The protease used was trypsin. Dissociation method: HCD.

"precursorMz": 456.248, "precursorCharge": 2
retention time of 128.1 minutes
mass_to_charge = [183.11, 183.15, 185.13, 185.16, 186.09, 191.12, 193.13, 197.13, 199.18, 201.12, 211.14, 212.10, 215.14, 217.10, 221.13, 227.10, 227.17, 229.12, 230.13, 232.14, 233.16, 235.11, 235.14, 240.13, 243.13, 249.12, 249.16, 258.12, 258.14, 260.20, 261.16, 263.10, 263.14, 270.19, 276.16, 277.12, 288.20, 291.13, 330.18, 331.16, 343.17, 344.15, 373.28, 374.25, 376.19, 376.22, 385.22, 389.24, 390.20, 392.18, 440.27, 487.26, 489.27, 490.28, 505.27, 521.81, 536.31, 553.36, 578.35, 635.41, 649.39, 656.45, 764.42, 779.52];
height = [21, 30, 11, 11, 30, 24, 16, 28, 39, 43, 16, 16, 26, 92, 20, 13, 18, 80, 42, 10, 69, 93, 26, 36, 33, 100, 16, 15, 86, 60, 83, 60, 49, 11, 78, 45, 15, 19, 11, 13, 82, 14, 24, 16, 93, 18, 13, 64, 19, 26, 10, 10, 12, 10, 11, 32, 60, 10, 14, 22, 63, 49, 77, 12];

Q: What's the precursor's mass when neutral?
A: A neutral mass of 910.481 Da follows from (m/z − 1.00728) × 2.

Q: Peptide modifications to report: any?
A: No, none.

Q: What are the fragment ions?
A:
* 276.16 = y2
* 389.24 = y3
* 536.31 = y4
* 649.39 = y5
* 764.42 = y6
* 263.10 = b2
* 376.19 = b3
* 258.14 = y2-H2O
* 235.11 = a2
* 374.25 = LFL internal
* 390.20 = FLE internal
* 489.27 = DLFL internal

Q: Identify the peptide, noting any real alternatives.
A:
1. FDLFLEK (near certain, 99%)

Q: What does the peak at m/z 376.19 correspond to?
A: The ion b3 accounts for m/z 376.19: the first 3 residues (FDL), charge 1+.

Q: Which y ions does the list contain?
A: y2, y3, y4, y5 and y6.